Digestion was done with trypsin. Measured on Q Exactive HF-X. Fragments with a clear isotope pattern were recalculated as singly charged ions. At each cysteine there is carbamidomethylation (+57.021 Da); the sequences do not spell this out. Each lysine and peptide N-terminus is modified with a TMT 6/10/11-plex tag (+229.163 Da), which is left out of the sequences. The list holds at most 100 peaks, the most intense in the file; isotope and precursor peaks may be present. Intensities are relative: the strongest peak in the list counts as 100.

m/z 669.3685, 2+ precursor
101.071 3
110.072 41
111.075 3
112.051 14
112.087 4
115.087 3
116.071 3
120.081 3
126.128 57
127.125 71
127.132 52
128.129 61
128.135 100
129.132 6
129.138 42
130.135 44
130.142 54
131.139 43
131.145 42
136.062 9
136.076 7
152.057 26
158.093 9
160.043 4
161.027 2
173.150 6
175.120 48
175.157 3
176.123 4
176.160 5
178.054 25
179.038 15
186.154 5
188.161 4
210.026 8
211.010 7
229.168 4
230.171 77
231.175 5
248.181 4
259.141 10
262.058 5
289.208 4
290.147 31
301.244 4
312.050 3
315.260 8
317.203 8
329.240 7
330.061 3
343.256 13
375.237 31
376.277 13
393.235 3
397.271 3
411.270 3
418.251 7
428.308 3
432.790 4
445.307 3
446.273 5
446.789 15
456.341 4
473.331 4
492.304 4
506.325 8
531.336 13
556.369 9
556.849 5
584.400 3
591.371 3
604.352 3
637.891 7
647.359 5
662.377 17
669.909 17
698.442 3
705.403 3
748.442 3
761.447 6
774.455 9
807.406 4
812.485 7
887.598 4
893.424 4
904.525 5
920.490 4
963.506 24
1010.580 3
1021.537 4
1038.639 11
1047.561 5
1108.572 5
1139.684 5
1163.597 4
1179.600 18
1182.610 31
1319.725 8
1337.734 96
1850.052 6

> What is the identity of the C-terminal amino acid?
R = arginine.

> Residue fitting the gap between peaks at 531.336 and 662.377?
Taking the difference yields 131.041, in agreement with methionine (M), residue mass 131.040.

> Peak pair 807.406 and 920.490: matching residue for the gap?
The match is leucine or isoleucine (L/I): gap 113.084, residue mass 113.084.

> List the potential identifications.
STLMVSDVTR
Reliability: 99%
Could also be: none

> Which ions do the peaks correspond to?
175.12 = y1, 375.24 = y3, 807.41 = y7, 920.49 = y8, 1021.54 = y9, 317.20 = b1, 418.25 = b2, 531.34 = b3, 662.38 = b4, 761.45 = b5, 963.51 = b7, 158.09 = y1-17, 259.14 = y2-17, 289.21 = a1, 1337.73 = precursor, 112.09 = Imm-R-17, 230.17 = whole tag, 126.13 = reporter ion, 127.13 = reporter ion, 127.13 = reporter ion, 128.13 = reporter ion, 128.14 = reporter ion, 129.13 = reporter ion, 129.14 = reporter ion, 130.14 = reporter ion, 130.14 = reporter ion, 131.14 = reporter ion, 131.15 = reporter ion, 176.12 = y1 13C, 231.18 = whole tag 13C

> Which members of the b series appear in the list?
b1, b2, b3, b4, b5 and b7.

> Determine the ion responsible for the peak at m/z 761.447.
The peak at m/z 761.447 comes from b5, that is, the first 5 residues (STLMV), charge 1+.

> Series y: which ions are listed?
y1, y3, y7, y8 and y9.

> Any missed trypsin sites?
Missed cleavages: none.